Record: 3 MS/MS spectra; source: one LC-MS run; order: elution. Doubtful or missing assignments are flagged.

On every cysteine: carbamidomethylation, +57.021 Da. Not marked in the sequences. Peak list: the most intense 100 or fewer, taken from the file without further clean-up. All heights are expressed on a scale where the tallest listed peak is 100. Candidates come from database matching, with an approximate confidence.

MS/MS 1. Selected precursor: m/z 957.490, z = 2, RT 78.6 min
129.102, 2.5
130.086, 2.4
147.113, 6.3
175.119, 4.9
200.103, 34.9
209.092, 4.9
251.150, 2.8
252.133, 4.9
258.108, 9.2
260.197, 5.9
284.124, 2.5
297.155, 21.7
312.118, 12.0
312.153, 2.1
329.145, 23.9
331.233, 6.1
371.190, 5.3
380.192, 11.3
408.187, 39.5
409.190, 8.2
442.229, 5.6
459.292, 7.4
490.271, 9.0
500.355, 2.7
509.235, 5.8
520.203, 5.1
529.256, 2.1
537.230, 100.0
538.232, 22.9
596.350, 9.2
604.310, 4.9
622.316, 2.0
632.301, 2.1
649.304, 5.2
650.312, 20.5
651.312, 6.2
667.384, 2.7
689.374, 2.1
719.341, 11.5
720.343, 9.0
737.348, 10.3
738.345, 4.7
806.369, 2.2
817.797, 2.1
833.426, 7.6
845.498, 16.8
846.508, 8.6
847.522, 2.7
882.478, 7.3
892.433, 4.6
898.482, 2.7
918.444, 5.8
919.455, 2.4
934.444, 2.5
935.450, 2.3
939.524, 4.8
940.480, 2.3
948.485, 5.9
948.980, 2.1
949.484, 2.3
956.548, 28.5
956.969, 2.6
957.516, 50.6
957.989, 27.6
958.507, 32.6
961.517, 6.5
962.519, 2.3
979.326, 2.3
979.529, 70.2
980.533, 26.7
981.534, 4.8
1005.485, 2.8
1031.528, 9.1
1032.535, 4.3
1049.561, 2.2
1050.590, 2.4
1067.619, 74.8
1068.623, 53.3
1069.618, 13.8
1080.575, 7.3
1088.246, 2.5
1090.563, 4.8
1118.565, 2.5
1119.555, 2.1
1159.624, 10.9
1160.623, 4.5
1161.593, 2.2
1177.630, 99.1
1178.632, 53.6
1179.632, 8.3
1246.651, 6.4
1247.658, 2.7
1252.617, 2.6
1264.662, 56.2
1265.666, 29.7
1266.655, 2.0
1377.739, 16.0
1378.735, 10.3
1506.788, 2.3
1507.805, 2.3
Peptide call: [-17.0265]-QPAQELSPTPGGTAHQALK
Assignment confidence: 0.99
Elemental formula: C83H132N24O28
Peak identities:
147.11: y1
260.20: y2
331.23: y3
459.29: y4
596.35: y5
667.38: y6
882.48: y9
979.53: y10
490.27: y10(2+)
1080.58: y11
1177.63: y12
1264.66: y13
1377.74: y14
689.37: y14(2+)
1506.79: y15
209.09: b2
408.19: b4
537.23: b5
650.31: b6
737.35: b7
129.10: y1-H2O
130.09: y1-NH3
961.52: y10-H2O
1159.62: y12-H2O
1246.65: y13-H2O
520.20: b5-NH3
632.30: b6-H2O
719.34: b7-H2O
252.13: a3
380.19: a4
509.24: a5
622.32: a6
948.49: p-H2O(2+)
200.10: internal AQ
258.11: internal QE
297.16: internal PAQ
329.15: internal AQE
371.19: internal QEL
442.23: internal AQEL
409.19: b4 M+1
538.23: b5 M+1
651.31: b6 M+1
720.34: b7-H2O M+1
738.35: b7 M+1
948.98: p-H2O(2+) M+1
949.48: p-H2O(2+) M+2
962.52: y10-H2O M+1
980.53: y10 M+1
981.53: y10 M+2
1160.62: y12-H2O M+1
1178.63: y12 M+1
1179.63: y12 M+2
1247.66: y13-H2O M+1
1265.67: y13 M+1
1378.74: y14 M+1

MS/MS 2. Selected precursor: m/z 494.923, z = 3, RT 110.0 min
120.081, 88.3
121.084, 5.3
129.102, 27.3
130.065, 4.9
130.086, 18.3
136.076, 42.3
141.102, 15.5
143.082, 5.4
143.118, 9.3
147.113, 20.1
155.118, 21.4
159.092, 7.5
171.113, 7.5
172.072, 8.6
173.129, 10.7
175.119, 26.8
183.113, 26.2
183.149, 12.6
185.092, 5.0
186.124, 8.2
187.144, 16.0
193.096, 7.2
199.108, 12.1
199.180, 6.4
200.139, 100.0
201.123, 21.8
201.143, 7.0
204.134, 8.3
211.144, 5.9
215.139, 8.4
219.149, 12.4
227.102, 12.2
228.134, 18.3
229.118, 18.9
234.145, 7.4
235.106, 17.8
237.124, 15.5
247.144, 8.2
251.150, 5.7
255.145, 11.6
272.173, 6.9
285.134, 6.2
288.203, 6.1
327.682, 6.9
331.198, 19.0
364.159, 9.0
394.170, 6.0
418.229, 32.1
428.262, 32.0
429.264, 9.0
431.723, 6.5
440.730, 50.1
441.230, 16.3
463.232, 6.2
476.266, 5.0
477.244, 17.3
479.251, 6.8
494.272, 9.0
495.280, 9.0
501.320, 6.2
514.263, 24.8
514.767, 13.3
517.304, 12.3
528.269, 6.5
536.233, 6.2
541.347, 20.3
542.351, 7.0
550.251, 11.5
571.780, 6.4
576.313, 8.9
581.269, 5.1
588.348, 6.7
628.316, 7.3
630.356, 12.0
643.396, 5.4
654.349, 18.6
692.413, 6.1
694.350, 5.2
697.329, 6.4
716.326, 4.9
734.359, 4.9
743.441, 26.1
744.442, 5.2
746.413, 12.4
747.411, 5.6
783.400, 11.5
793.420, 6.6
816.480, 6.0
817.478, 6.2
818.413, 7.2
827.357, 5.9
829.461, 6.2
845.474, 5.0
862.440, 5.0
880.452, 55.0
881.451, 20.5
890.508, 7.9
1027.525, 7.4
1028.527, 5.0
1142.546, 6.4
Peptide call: NILDFPQ[+0.9840]HVSPSK
Assignment confidence: 0.99
Elemental formula: C67H103N17O21
Peak identities:
147.11: y1
234.15: y2
331.20: y3
418.23: y4
327.68: y6(2+)
783.40: y7
880.45: y8
440.73: y8(2+)
1027.53: y9
514.26: y9(2+)
1142.55: y10
571.78: y10(2+)
628.32: y11(2+)
228.13: b2
129.10: y1-H2O
130.09: y1-NH3
862.44: y8-H2O
431.72: y8-H2O(2+)
200.14: a2
364.16: internal PQ[+0.9840]H
463.23: internal PQ[+0.9840]HV
120.08: imm F
121.08: imm F M+1
201.14: a2 M+1
441.23: y8(2+) M+1
514.77: y9(2+) M+1
881.45: y8 M+1
1028.53: y9 M+1

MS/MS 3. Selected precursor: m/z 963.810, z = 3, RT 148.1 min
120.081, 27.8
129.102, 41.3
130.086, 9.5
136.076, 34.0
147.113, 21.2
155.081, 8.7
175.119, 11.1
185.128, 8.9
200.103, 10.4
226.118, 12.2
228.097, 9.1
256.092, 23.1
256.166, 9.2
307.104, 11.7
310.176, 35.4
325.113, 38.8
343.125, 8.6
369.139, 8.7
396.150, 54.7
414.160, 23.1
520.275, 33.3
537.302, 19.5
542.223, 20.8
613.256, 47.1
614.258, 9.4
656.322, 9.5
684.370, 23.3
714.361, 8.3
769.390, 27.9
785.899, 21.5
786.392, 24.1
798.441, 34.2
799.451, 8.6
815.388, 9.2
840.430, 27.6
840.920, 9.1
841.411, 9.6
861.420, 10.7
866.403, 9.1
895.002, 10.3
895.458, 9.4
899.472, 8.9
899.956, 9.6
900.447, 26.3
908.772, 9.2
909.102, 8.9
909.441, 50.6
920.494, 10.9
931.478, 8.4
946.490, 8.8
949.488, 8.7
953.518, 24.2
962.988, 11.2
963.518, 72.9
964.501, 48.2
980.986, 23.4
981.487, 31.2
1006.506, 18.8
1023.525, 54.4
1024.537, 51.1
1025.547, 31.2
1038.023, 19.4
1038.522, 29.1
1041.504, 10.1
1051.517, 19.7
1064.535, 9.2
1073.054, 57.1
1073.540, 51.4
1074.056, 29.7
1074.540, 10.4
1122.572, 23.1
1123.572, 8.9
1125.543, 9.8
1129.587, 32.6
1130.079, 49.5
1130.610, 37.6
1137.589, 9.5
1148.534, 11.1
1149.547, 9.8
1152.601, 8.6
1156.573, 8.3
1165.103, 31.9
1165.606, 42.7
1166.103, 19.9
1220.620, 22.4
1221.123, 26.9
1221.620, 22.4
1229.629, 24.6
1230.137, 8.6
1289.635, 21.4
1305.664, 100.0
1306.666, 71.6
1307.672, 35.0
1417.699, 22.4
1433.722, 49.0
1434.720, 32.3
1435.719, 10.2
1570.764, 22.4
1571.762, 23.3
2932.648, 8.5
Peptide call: EGSSAQALALYVQ[+0.9840]HGAPANPQNFNIYK
Assignment confidence: 0.80
Also possible: EGSSAQALALYVQHGAPANPQNFNIYK via the M+1 peak (prob. 0.15)
Peak identities (first sequence):
147.11: y1
310.18: y2
537.30: y4
684.37: y5
1023.53: y8
1137.59: y9
1305.66: y11
1433.72: y13
1570.76: y14
785.90: y14(2+)
899.96: y16(2+)
981.49: y17(2+)
1038.02: y18(2+)
1073.54: y19(2+)
1130.08: y20(2+)
1229.63: y22(2+)
815.39: b9
841.41: b17(2+)
129.10: y1-H2O
130.09: y1-NH3
520.28: y4-NH3
909.44: y7-NH3
1006.51: y8-NH3
256.09: b3-H2O
343.13: b4-H2O
414.16: b5-H2O
542.22: b6-H2O
613.26: b7-H2O
185.13: internal AL
200.10: internal AQ
226.12: internal PQ
256.17: internal ALA
714.36: internal PQNFNI
120.08: imm F
136.08: imm Y
614.26: b7-H2O M+1
1024.54: y8 M+1
1025.55: y8 M+2
1038.52: y18(2+) M+1
1230.14: y22(2+) M+1
1306.67: y11 M+1
1307.67: y11 M+2
1434.72: y13 M+1
1435.72: y13 M+2
1571.76: y14 M+1

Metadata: Sample from Homo sapiens. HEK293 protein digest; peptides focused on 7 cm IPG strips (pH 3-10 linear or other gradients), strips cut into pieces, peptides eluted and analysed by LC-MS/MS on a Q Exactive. The sample: run type: fraction series; strain: HEK293; material: cells; dose: 250 µg peptide; fraction: 06. The protease here was trypsin. Fragmentation was carried out by HCD.